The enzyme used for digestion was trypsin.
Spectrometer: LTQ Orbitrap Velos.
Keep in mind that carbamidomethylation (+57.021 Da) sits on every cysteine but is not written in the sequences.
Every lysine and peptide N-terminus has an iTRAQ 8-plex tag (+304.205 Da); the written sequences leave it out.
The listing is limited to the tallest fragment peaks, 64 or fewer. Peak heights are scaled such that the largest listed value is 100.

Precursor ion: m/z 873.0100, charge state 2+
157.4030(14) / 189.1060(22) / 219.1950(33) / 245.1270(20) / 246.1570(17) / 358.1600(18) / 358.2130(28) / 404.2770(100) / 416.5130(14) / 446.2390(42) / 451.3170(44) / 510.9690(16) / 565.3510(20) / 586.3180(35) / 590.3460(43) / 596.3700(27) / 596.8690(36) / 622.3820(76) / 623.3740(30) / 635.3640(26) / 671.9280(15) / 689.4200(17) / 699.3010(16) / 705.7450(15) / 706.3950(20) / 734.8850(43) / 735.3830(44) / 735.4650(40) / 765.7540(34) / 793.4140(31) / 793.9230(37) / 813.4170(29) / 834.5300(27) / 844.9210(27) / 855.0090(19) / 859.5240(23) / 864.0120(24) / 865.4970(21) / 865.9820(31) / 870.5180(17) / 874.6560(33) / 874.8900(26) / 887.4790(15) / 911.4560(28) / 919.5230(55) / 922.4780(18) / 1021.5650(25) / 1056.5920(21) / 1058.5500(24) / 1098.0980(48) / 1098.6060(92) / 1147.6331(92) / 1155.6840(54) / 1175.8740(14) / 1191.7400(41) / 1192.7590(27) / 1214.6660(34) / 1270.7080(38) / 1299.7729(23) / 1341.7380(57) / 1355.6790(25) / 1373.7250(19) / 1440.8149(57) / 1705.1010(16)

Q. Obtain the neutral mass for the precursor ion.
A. Subtract 1.00728 from the m/z and multiply the result by 2: 1744.005 Da.

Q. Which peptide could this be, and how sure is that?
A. {"VADVAVLVLDAEAR": "secure"}

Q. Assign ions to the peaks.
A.
246.1570	y2
404.2770	b1
446.2390	y4
590.3460	b3
689.4200	b4
859.5240	b6
864.0120	parent-H2O 2+
1056.5920	y10
1155.6840	y11
1270.7080	y12
1299.7729	b10
1341.7380	y13

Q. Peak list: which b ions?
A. b1, b3, b4, b6 and b10.

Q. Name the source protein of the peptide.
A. GTPase Der (PHATRDRAFT_2271, B7G5Y9), residues 312 to 325.

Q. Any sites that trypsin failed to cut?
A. Zero missed sites.